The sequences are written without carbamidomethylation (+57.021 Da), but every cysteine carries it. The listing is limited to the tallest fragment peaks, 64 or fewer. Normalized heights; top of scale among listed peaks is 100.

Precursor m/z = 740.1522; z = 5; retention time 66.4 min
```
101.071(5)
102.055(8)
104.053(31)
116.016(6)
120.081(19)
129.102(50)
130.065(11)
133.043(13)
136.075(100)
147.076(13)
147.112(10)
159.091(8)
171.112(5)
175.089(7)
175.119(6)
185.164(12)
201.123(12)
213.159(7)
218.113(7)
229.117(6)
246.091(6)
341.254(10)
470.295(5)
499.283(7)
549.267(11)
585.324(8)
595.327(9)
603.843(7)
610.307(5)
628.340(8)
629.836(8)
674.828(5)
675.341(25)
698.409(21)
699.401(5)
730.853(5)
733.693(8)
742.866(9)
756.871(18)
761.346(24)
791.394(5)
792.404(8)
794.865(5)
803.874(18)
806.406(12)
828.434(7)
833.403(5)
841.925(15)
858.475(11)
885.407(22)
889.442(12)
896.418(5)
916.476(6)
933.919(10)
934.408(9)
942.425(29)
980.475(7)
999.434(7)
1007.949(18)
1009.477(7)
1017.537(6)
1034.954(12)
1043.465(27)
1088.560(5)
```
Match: KIVEDIKESFCYVAMNYEEEMAKKPDCLEK [99%]
Molecular formula: C161H254N38O53S4 | Theoretical neutral mass: 3695.7231 Da | Error: +0.4 ppm | Explained intensity: 77% | Backbone bonds with an ion: 19 of 29 | From protein: Actin-related protein T3 (ACTRT3, Q9BYD9) | Location: 206-235 | Neutral mass: 3695.725 Da
Assignments: 102.055 is imm(E), 104.053 is imm(M), 120.081 is imm(F), 129.102 is y1-H2O, 133.043 is imm(C(cam)), 136.075 is imm(Y), 147.112 is y1, 171.112 is internal VA, 185.164 is internal IV-CO, 201.123 is internal VE-CO, 213.159 is internal IV, 229.117 is internal VE, 246.091 is internal MN, 341.254 is b3, 470.295 is b4, 549.267 is y4, 585.324 is b5, 595.327 is b10²⁺, 610.307 is y10²⁺, 674.828 is y11²⁺, 675.341 is b11²⁺, 698.409 is b6, 756.871 is b12²⁺, 761.346 is y6, 794.865 is y13-H2O²⁺, 803.874 is y13²⁺, 806.406 is b13²⁺, 833.403 is b14-NH3²⁺, 841.925 is b14²⁺, 885.407 is y14²⁺, 889.442 is y7, 933.919 is y15-NH3²⁺, 942.425 is y15²⁺, 999.434 is y16-NH3²⁺, 1007.949 is y16²⁺, 1017.537 is y8, 1034.954 is y17-NH3²⁺, 1043.465 is y17²⁺

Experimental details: Sample origin: Homo sapiens. Conditions of this sample: material: ejaculated spermatozoa. The digestion used trypsin. Fragmentation was done with HCD.